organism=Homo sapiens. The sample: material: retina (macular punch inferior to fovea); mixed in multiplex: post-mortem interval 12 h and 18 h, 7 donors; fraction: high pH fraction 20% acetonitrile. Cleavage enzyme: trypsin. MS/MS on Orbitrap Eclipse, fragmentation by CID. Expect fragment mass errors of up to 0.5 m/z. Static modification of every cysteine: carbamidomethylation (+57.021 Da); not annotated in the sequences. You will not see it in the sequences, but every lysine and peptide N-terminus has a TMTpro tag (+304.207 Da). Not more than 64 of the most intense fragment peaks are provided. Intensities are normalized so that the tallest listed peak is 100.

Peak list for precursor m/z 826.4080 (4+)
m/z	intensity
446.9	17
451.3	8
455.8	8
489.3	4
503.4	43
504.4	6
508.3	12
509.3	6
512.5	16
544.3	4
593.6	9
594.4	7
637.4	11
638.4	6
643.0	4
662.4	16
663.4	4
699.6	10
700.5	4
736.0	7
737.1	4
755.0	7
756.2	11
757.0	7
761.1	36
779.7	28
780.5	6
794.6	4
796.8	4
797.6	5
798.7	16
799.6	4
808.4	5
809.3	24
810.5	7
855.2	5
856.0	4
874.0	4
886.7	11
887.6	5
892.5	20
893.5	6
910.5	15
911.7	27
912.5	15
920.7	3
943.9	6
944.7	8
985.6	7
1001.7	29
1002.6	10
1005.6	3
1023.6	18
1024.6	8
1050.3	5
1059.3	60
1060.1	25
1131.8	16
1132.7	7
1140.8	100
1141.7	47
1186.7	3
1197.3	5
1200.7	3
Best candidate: DLEFTIYDDDDVSPFLEGLEERPQR
Confidence: very likely, 90%
Other contenders: nothing close
PTMs: only the fixed ones; Intensity explained: 51%; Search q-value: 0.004; Organism: Homo sapiens
Peak labels: 512.5 (b6^2) | 662.4 (b3) | 663.4 (b3 iso1) | 736.0 (y12^2) | 761.1 (y19^3) | 779.7 (y13^2) | 798.7 (y20^3) | 809.3 (b4) | 810.5 (b4 iso1) | 886.7 (y15^2) | 892.5 (b5-H2O) | 893.5 (b5-H2O iso1) | 910.5 (b5) | 1001.7 (y17^2) | 1005.6 (b6-H2O) | 1023.6 (b6) | 1024.6 (b6 iso1) | 1059.3 (y18^2) | 1140.8 (y19^2) | 1186.7 (b7) | 1197.3 (y20^2)